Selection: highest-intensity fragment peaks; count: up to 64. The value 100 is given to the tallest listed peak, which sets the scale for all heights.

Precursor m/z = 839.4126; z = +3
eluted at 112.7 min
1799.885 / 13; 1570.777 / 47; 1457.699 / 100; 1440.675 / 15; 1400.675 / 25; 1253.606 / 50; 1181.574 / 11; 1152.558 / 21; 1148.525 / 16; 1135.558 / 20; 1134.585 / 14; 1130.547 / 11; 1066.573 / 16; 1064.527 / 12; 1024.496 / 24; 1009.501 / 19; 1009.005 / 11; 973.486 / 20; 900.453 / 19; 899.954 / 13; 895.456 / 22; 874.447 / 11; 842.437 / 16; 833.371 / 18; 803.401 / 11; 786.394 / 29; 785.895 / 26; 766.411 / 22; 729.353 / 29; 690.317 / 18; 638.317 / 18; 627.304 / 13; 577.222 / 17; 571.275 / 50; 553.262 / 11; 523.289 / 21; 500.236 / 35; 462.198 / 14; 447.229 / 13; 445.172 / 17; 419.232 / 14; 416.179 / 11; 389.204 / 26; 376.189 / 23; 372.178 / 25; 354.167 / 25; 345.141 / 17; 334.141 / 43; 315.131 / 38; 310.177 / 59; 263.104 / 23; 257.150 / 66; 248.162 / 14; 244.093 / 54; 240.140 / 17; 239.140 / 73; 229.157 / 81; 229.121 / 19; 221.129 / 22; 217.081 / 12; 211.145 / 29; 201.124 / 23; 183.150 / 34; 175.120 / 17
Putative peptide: [Acetyl]-ITDQAFDILGFTQEEKDNVYK
Probability correct: 45%
Competing matches: [Acetyl]-LTDQAFDILGFTQEEKDNVYK (confidence 45%)
The I/L forms fit the peaks equally well.
Labelled peaks for the leading candidate: 1457.699 is y12; 229.157 is a2; 239.140 is b2-18; 257.150 is b2; 310.177 is y2; 244.093 is int. DQ; 571.275 is b5; 1253.606 is y10; 1570.777 is y13; 334.141 is int. AFD; 315.131 is int. DQA; 500.236 is b4; 786.394 is y13^2 isotope; 729.353 is y12^2; 785.895 is y13^2; 372.178 is b3; 1400.675 is y11; 354.167 is b3-18; 1024.496 is y8; 376.189 is int. FDI; 263.104 is int. FD; 201.124 is int. DI-28; 766.411 is y6; 895.456 is y7; 523.289 is y4; 1152.558 is y9; 973.486 is y16^2; 900.453 is y15^2 isotope; 229.121 is int. DI; 1009.501 is y17^2 isotope; 833.371 is b7; 638.317 is y5; 345.141 is int. TDQ; 842.437 is y14^2; 1440.675 is y12-17; 462.198 is int. DQAF; 419.232 is int. LGFT; 899.954 is y15^2; 447.229 is int. AFDI; 627.304 is y10^2; 217.081 is int. TD; 1064.527 is y18-17^2; 553.262 is b5-18; 416.179 is int. TDQA; 1009.005 is y17^2; 1130.547 is y19^2

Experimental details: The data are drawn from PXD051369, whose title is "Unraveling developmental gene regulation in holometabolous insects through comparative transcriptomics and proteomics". Material from Bombyx mori was analysed. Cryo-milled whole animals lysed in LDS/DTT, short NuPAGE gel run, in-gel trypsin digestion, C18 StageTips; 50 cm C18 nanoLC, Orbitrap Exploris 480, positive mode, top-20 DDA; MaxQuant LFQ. Enzymatic digestion was performed using trypsin. The peptide ions were fragmented by HCD; the mass spectrometer was Orbitrap Exploris 480.